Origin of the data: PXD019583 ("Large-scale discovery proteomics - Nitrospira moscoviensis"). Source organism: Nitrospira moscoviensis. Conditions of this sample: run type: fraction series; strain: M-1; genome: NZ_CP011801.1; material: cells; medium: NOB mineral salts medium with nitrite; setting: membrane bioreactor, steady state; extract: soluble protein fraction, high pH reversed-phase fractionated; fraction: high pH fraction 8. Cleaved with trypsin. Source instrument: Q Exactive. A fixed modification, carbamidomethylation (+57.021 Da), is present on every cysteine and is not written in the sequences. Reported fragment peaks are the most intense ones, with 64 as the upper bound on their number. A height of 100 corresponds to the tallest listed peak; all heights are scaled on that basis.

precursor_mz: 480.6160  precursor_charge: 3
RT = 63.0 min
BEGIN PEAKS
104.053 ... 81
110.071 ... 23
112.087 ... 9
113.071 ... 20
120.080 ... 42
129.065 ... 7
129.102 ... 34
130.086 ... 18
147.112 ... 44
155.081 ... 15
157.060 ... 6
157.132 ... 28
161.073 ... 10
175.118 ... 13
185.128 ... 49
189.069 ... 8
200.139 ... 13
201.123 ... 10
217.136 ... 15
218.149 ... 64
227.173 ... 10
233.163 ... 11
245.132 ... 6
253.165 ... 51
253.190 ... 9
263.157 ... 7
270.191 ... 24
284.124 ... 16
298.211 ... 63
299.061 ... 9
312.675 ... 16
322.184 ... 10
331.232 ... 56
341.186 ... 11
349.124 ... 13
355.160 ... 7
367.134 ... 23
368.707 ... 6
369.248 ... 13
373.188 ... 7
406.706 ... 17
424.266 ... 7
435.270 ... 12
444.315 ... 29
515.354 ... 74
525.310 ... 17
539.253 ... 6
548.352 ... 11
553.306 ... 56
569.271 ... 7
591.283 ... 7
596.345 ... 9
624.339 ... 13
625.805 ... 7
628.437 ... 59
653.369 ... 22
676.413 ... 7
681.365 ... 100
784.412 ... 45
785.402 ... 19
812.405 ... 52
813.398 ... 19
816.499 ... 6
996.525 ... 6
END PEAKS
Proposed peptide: IRPGEAGMLAILAK, confident, 99%
Formula: C64H114N18O17S; Mass error: -4.7 ppm; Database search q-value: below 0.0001; Source protein: Molybdopterin molybdenumtransferase (moeA, A0A0K2GGH8); Location: 164-177; Taxon: Nitrospira moscoviensis; Residues the ladder does not order: I1-R2, P3-G4
Fragment annotation: 681.37 = b7; 104.05 = imm M; 515.35 = y5; 218.15 = y2; 298.21 = LAI internal; 628.44 = y6; 553.31 = b5; 331.23 = y3; 812.41 = b8; 253.17 = b2-NH3; 185.13 = LA internal; 784.41 = a8; 147.11 = y1; 129.10 = y1-H2O; 444.32 = y4; 157.13 = LA-CO internal; 270.19 = b2; 653.37 = a7; 130.09 = y1-NH3; 406.71 = b8^2; 525.31 = a5; 312.68 = b6^2; 284.12 = PGE internal; 217.14 = ML-CO internal; 155.08 = PG internal; 369.25 = AILA internal; 200.14 = y2-H2O; 175.12 = b3-H2O^2; 624.34 = b6; 341.19 = b7^2; 227.17 = IL internal; 201.12 = y2-NH3; 161.07 = GM-CO internal; 596.35 = a6; 112.09 = imm R-NH3; 189.07 = GM internal; 355.16 = PGEA internal; 129.07 = AG internal; 373.19 = AGML internal; 424.27 = b4; 996.53 = b10; 245.13 = ML internal; 816.50 = y8